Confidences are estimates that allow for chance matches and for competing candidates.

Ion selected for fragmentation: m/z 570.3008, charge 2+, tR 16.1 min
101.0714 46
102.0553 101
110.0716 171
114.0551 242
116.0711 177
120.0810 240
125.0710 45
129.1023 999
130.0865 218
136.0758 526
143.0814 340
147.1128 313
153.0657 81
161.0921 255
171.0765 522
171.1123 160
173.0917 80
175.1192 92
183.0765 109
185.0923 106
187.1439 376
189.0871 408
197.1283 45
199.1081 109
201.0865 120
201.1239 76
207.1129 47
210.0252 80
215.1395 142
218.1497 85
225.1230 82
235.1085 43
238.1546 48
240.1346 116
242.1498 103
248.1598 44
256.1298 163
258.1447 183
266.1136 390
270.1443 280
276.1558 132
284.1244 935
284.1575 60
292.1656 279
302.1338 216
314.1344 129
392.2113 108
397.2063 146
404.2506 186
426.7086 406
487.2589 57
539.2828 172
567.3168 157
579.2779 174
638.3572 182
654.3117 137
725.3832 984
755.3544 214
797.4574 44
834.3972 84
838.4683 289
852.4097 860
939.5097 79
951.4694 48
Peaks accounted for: 147.1128: y1 +K, 276.1558: y2 +E, 404.2506: y3 +K, 567.3168: y4 +Y, 638.3572: y5 +A, 725.3832: y6 +S, 838.4683: y7 +I, 939.5097: y8 +T, 114.0551: b1 +(ac)-A, 201.0865: b2 +S, 302.1338: b3 +T, 129.1023: y1-H2O, 130.0865: y1-NH3, 258.1447: y2-H2O, 183.0765: b2-H2O, 284.1244: b3-H2O, 397.2063: b4-H2O, 173.0917: a2, 102.0553: immonium E, 136.0758: immonium Y
Shortlist:
1. (ac)-ASTISAYKEK [near certain]
Mods: acetylation on the N-terminus | Elemental formula: C50H82N12O18 | Monoisotopic mass: 1138.5870 Da | Precursor error: +0.0 ppm | Intensity explained: 45% | Protein match: Stathmin-3 (STMN3, Q9NZ72) | Protein positions: 2-11 | Species: Homo sapiens

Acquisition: Organism of origin: Homo sapiens. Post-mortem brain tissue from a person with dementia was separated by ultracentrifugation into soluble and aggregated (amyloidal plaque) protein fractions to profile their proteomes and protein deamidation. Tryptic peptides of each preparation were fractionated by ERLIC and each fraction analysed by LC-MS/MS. Recorded for this sample: run type: fraction series; material: post-mortem brain tissue; clinical group: dementia; fraction: ERLIC fraction 05. Enzymatic digestion was performed using trypsin. Tandem mass spectra were obtained by HCD.